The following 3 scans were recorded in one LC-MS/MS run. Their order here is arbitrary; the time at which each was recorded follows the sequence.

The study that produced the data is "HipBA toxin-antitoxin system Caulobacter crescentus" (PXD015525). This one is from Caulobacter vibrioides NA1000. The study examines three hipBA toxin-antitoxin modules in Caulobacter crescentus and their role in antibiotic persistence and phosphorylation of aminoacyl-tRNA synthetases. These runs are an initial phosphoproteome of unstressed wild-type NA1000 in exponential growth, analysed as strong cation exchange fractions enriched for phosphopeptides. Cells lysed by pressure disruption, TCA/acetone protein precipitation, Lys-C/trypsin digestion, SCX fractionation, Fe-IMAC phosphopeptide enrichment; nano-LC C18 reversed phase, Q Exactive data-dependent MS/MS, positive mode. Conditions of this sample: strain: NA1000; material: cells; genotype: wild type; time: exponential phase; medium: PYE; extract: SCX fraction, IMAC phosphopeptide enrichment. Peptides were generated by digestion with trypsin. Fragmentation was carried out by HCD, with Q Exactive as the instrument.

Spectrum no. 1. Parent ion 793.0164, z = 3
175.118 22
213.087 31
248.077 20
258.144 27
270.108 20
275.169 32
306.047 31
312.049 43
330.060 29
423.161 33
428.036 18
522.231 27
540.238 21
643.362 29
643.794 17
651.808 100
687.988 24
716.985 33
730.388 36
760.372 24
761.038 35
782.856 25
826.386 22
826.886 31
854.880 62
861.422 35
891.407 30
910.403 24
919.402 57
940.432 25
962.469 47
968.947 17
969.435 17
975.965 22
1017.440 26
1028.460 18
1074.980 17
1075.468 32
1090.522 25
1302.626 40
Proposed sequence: GGGGPDVEGSFDPDQTMSPRDQK - near certain
Peaks accounted for: {"651.808": "y11^2", "854.880": "y15^2", "919.402": "y16^2", "962.469": "y8", "1302.626": "y11", "730.388": "y6", "861.422": "y7", "423.161": "b6-H2O", "275.169": "y2", "826.886": "y14^2 isotope", "213.087": "internal PD", "643.362": "y5", "258.144": "y2-NH3", "522.231": "b7-H2O", "1017.440": "y18-H2O^2", "1090.522": "y9", "782.856": "y13^2", "910.403": "y16-H2O^2", "826.386": "y14^2", "540.238": "b7", "270.108": "internal GPD", "968.947": "y17^2", "1074.980": "y19^2"}
RT: 19.9 min

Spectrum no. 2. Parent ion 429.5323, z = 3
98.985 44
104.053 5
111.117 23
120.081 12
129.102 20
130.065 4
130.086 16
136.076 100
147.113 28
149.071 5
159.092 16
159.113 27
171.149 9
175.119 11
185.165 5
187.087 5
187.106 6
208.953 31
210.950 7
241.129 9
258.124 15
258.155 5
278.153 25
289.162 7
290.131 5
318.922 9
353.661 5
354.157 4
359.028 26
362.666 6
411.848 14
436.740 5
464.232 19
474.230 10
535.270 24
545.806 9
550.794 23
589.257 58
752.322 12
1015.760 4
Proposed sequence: TRTDDYAWMK - near certain
Peaks accounted for: {"136.076": "immonium Y", "589.257": "b5", "147.113": "y1", "278.153": "y2", "535.270": "y4", "129.102": "y1-H2O", "464.232": "y3", "159.092": "immonium W", "130.086": "y1-NH3", "258.124": "internal AW", "752.322": "b6", "474.230": "b4", "241.129": "b2-NH3", "104.053": "immonium M", "258.155": "b2"}
RT: 19.8 min

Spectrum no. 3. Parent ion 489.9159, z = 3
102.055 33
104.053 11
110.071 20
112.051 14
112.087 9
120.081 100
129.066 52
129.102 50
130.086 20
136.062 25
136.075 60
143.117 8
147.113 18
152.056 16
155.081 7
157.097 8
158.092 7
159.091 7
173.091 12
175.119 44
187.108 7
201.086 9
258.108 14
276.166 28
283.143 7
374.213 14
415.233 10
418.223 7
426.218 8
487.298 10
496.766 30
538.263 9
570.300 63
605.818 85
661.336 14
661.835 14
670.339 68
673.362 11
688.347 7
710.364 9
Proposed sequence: GAEAFYRGEIAQR - near certain
Peaks accounted for: {"120.081": "immonium F", "605.818": "y10^2", "670.339": "y11^2", "570.300": "y9^2", "136.075": "immonium Y", "129.066": "b2", "175.119": "y1", "102.055": "immonium E", "496.766": "y8^2", "661.835": "y11-H2O^2 isotope", "661.336": "y11-H2O^2", "258.108": "b3", "374.213": "y3", "173.091": "internal AE-CO", "673.362": "y6", "487.298": "y4", "415.233": "y7^2", "201.086": "internal AE", "112.087": "immonium R-NH3", "158.092": "y1-NH3"}
RT: 18.7 min